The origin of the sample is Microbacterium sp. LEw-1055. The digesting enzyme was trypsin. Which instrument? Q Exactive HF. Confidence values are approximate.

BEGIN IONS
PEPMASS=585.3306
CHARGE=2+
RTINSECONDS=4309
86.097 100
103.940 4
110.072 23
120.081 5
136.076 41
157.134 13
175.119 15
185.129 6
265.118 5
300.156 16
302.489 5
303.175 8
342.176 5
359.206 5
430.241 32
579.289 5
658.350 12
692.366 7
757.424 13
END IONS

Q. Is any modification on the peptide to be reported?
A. No modifications to list.

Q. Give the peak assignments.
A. 175.119 = y1 | 359.206 = y3 | 430.241 = y4 | 658.350 = y6 | 757.424 = y7 | 300.156 = b3 | 342.176 = y3-NH3 | 86.097 = immonium L/I

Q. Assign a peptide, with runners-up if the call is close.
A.
- ADLLVLDAPSR - 99%